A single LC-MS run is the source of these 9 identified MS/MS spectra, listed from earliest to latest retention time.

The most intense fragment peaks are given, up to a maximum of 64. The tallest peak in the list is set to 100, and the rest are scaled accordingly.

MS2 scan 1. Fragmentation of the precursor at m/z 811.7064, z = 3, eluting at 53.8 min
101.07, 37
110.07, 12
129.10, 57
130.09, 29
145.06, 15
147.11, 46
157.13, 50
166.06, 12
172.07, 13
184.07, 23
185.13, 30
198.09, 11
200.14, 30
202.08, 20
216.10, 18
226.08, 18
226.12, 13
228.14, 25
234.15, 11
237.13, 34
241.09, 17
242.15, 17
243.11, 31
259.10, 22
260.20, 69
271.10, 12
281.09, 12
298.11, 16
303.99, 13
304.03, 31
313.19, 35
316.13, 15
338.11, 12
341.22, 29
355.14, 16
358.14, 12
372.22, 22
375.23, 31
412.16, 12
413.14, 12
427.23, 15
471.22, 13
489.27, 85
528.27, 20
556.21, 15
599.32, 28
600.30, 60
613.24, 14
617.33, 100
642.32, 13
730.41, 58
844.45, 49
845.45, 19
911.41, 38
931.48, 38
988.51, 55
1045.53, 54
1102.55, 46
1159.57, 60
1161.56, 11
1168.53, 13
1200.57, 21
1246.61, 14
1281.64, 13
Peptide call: ALQNTNN(+0.98)GSGGGGGSGGGGSNIQNDLK with an M+1 precursor
Est. probability: 85%
Bonds covered: 18 of 26
Fragment assignments:
101.07: Q immonium
129.10: y1-H2O
130.09: y1-NH3
145.06: GS internal
147.11: y1
157.13: a2
172.07: GGG internal
184.07: SN-H2O internal
185.13: b2
198.09: NT-H2O internal
200.14: NI-CO internal
202.08: SN internal
216.10: NT internal
228.14: NI internal
241.09: GSN-H2O internal
242.15: LQ internal
243.11: QN internal
259.10: GSN internal
260.20: y2
313.19: b3
316.13: GGSN internal
375.23: y3
427.23: b4
471.22: IQND internal
489.27: y4
528.27: b5
599.32: y5-H2O
600.30: y5-NH3
617.33: y5
642.32: b6
730.41: y6
844.45: y7
931.48: y8
988.51: y9
1045.53: y10
1102.55: y11
1159.57: y12
1246.61: y13

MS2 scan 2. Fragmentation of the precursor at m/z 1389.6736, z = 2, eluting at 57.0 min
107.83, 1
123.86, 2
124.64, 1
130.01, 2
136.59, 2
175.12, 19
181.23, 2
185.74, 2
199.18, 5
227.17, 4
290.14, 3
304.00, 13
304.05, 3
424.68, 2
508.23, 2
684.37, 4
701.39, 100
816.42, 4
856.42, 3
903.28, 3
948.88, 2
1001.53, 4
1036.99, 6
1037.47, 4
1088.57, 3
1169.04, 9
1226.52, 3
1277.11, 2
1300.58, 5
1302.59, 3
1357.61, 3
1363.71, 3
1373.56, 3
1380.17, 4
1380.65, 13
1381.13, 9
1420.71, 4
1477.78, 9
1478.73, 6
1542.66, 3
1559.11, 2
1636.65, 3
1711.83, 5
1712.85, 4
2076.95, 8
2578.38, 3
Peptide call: IIVDTYGGSC(+57.02)PHGGGAFSGKDPSKVDR with an M+1 precursor
Est. probability: 99%
Bonds covered: 13 of 26
Fragment assignments:
175.12: y1
199.18: a2
227.17: b2
290.14: y2
684.37: y6-NH3
701.39: y6
816.42: y7
856.42: y17++
1001.53: y9
1036.99: y21++
1088.57: y10
1169.04: y23++
1300.58: b12
1357.61: b13
1363.71: y13
1380.17: p-H2O++
1380.65: p-NH3++
1420.71: y14
1711.83: y17
2076.95: b21

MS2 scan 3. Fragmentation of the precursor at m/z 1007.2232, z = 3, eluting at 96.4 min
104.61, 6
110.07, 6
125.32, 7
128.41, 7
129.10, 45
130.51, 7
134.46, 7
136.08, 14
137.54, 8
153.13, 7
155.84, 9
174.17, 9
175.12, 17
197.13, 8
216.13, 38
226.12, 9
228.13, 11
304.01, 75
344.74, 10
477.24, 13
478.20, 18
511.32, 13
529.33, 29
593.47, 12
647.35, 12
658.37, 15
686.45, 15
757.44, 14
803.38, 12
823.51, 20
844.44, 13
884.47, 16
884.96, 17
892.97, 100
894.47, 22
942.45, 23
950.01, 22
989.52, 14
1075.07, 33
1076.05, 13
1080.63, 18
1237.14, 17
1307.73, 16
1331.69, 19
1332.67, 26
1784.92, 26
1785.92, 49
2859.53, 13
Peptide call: LTSKVEVISYIPGEGHNLQEHSIVLVR with an M+2 precursor
Est. probability: 90%
Bonds covered: 10 of 26
Fragment assignments:
110.07: H immonium
136.08: Y immonium
175.12: y1
197.13: b2-H2O
478.20: PGEGH internal
511.32: b5-H2O
529.33: b5
658.37: b6
686.45: y6
757.44: b7
823.51: y7
844.44: y15++
884.47: y16-NH3++
892.97: y16++
1080.63: y9
1307.73: y11
1784.92: y16
1785.92: y16 isotope

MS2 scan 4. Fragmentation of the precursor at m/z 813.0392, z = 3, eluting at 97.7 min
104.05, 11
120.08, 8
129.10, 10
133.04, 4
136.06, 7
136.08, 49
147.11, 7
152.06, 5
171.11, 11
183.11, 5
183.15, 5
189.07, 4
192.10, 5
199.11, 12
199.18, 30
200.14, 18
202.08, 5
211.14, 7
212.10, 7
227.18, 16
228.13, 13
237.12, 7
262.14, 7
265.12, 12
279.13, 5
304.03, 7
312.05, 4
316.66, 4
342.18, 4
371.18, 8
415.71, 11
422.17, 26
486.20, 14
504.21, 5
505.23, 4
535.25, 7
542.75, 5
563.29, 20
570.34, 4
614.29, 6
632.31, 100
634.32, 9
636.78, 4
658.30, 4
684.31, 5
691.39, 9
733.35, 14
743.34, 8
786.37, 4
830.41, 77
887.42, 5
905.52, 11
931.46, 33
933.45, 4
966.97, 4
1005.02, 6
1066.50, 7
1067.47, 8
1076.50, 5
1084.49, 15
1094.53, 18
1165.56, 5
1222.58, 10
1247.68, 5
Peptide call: LLSGDN(+0.98)GPNTGGMGAYTPTPLC(+57.02)DK
Est. probability: 90%
Precursor error: +0.8 ppm
Bonds covered: 14 of 23
Fragment assignments:
104.05: M immonium
129.10: y1-H2O
133.04: C(cam) immonium
136.08: Y immonium
147.11: y1
171.11: TP-CO internal
183.15: PL-CO internal
189.07: GM internal
199.11: TP internal
199.18: a2
211.14: PL internal
212.10: PN internal
227.18: b2
237.12: YT-CO internal
262.14: y2
265.12: YT internal
316.66: y5++
371.18: PLC(+57.02) internal
415.71: y7++
422.17: y3
535.25: y4
632.31: y5
658.30: b7
684.31: PTPLC(+57.02)D internal
733.35: y6
830.41: y7
931.46: y8
1067.47: b12-NH3
1076.50: y9-H2O
1084.49: b12
1094.53: y9
1165.56: y10
1222.58: y11

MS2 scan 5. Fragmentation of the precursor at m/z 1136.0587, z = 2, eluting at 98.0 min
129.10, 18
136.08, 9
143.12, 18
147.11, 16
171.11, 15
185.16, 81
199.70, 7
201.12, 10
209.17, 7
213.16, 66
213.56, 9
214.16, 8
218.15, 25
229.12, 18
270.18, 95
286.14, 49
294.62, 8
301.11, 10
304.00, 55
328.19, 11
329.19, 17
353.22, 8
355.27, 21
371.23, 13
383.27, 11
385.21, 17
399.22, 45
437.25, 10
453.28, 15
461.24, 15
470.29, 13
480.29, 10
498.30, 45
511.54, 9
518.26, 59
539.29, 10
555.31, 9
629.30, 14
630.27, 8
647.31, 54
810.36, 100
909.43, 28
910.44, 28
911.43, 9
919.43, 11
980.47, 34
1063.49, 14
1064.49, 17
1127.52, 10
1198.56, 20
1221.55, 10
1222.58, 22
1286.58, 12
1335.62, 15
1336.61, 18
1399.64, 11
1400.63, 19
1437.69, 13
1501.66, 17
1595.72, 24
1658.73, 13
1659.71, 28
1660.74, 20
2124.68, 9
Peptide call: VIGIDLGTTNSAM(+15.99)AVYEGNEAK with an M+2 precursor
Est. probability: 98%
Bonds covered: 16 of 21
Fragment assignments:
129.10: y1-H2O
136.08: Y immonium
143.12: IG-CO internal
147.11: y1
171.11: IG internal
185.16: a2
201.12: y2-NH3
213.16: b2
218.15: y2
229.12: ID internal
270.18: b3
286.14: GID internal
301.11: EGN internal
329.19: y3-H2O
355.27: a4
383.27: b4
399.22: IGID internal
461.24: y4
470.29: a5
480.29: b5-H2O
498.30: b5
518.26: y5
629.30: y6-H2O
630.27: y6-NH3
647.31: y6
810.36: y7
909.43: y8
910.44: y8 isotope
980.47: y9
1127.52: y10
1198.56: y11
1335.62: y13-CH4SO
1399.64: y13
1400.63: y13 isotope
1658.73: y16

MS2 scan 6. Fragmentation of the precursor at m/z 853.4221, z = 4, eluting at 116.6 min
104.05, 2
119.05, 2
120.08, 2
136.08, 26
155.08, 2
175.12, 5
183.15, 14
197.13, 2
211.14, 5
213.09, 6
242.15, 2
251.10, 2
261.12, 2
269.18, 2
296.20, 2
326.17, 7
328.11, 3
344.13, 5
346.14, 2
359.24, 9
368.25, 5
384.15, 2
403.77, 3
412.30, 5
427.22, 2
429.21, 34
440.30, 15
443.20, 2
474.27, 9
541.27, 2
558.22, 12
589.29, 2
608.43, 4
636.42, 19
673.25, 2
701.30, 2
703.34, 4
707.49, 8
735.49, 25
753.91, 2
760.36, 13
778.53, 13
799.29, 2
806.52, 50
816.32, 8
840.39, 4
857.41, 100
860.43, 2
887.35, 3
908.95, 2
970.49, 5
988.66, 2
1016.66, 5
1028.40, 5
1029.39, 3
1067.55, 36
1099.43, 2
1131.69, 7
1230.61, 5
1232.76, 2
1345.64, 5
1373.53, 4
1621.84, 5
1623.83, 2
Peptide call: RLGIPVVAPLDTNC(+57.02)DPDMVDYPIPGNDDAIR with an M+2 precursor
Est. probability: 99%
Bonds covered: 20 of 30
Fragment assignments:
104.05: M immonium
136.08: Y immonium
155.08: PG internal
175.12: y1
183.15: IP-CO internal
197.13: PV internal
211.14: IP internal
213.09: DP internal
261.12: YP internal
269.18: b5++
296.20: PVV internal
326.17: PLD internal
328.11: DPD internal
344.13: PDM internal
346.14: DMV internal
359.24: y3
368.25: b7++
384.15: PGND internal
403.77: b8++
412.30: a4
429.21: y8++
440.30: b4
443.20: PDMV internal
474.27: y4
558.22: PDMVD internal
589.29: y5
608.43: a6
636.42: b6
703.34: y6
707.49: a7
735.49: b7
753.91: b14++
760.36: y7
778.53: a8
806.52: b8
840.39: y8-NH3
857.41: y8
908.95: b17-NH3++
970.49: y9
988.66: a10
1016.66: b10
1067.55: y10
1131.69: b11
1230.61: y11
1345.64: y12
1621.84: b15

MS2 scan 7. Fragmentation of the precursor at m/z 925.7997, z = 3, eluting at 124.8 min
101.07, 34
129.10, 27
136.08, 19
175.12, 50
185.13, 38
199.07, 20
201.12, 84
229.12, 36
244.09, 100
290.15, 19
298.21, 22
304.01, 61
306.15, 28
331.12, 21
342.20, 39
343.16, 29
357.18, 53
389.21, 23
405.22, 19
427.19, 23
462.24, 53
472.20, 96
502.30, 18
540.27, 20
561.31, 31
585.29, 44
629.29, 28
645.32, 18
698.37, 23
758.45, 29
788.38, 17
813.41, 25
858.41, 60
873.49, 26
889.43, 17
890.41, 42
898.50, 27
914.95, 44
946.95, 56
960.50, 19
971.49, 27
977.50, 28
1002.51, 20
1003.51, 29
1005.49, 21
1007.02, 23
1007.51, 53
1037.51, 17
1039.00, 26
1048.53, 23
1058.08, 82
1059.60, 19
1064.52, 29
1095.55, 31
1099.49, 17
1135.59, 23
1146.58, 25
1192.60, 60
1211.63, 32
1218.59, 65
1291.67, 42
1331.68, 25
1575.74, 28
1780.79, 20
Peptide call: DLQDIIAILGM(+15.99)DELSEEDKQIVDR with an M+1 precursor
Est. probability: 99%
Bonds covered: 18 of 23
Fragment assignments:
101.07: Q immonium
175.12: y1
201.12: a2
229.12: b2
290.15: y2
298.21: IIA internal
342.20: DII internal
357.18: b3
389.21: y3
472.20: b4
502.30: y4
585.29: b5
698.37: b6
758.45: y6
788.38: y13++
858.41: y15-CH4SO++
873.49: y7
890.41: y15++
914.95: y16-CH4SO++
946.95: y16++
971.49: y17-CH4SO++
1002.51: y8
1003.51: y17++
1039.00: y18++
1064.52: b19-NH3++
1095.55: y19++
1218.59: y10
1331.68: y11
1575.74: y13

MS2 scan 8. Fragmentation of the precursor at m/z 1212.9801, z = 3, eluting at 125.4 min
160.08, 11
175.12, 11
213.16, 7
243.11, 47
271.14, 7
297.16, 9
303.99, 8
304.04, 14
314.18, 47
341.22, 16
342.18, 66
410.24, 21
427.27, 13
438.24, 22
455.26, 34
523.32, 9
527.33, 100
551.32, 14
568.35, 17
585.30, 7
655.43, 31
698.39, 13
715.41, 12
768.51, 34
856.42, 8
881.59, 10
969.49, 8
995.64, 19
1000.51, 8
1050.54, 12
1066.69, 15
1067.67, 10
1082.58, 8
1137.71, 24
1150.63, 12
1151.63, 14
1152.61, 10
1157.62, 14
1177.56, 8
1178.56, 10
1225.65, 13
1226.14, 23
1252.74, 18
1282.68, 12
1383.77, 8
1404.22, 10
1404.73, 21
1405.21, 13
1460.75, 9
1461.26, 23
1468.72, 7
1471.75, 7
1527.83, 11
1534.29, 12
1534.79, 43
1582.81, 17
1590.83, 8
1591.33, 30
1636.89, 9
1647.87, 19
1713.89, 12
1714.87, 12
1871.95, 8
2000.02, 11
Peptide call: AGNVILFIDEIHTIVGAGASEGSMDAANILKPALAR with an M+2 precursor
Est. probability: 99%
Bonds covered: 19 of 35
Fragment assignments:
175.12: y1
213.16: VI internal
243.11: b3
271.14: GNV internal
314.18: a4
341.22: NIL internal
342.18: b4
427.27: a5
438.24: b5-NH3
455.26: b5
527.33: y5
551.32: b6-NH3
568.35: b6
655.43: y6
698.39: b7-NH3
715.41: b7
768.51: y7
881.59: y8
995.64: y9
1000.51: y21++
1137.71: y11
1225.65: y25++
1226.14: y25++ isotope
1252.74: y12
1383.77: y13
1404.22: y28++
1404.73: y28++ isotope
1460.75: y29++
1461.26: y29++ isotope
1527.83: y15
1534.29: y30++
1534.79: y30++ isotope
1590.83: y31++
1591.33: y31++ isotope
1871.95: y19
2000.02: y21

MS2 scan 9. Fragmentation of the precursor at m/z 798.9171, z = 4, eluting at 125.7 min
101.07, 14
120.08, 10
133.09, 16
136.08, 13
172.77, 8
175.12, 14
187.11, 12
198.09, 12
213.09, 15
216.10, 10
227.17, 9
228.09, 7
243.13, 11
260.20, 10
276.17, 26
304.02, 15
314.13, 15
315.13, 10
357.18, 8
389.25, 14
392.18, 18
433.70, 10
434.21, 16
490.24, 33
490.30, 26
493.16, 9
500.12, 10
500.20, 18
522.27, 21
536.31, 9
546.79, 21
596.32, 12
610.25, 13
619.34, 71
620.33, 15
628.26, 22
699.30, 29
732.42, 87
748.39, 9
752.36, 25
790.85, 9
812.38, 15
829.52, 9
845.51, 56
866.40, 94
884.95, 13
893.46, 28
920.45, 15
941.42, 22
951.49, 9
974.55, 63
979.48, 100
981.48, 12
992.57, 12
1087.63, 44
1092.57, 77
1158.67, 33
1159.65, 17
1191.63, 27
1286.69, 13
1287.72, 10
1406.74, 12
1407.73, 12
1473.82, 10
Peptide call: HLGVDTENLLVSQPDTGEQALEILETLTR with an M+1 precursor
Est. probability: 98%
Bonds covered: 17 of 28
Fragment assignments:
101.07: Q immonium
175.12: y1
187.11: VS internal
198.09: SQ-H2O internal
213.09: PD internal
216.10: SQ internal
227.17: LL internal
243.13: LE internal
276.17: y2
314.13: PDT internal
357.18: ENL internal
389.25: y3
433.70: b8++
434.21: b8++ isotope
490.24: b9++
490.30: y4
500.20: PDTGE internal
522.27: b5
546.79: b10++
596.32: b11++
619.34: y5
732.42: y6
752.36: b7
845.51: y7
866.40: b8
884.95: y16-NH3++
893.46: y16++
951.49: a9
974.55: y8
979.48: b9
1087.63: y9
1092.57: b10
1158.67: y10
1191.63: b11
1406.74: b13
1407.73: b13 isotope

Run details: The sample analysed here came from Helicobacter cinaedi CCUG 18818 = ATCC BAA-847. Proteome of Helicobacter cinaedi strain BAA-847 was profiled under standard culture conditions and after 24 h infection of M1-type macrophages derived from donor blood, to find proteins linked to pathogenicity and foam cell formation. Sample details: strain: ATCC BAA-847. The protein sample was treated with trypsin for digestion. Spectra were acquired on Q Exactive HF.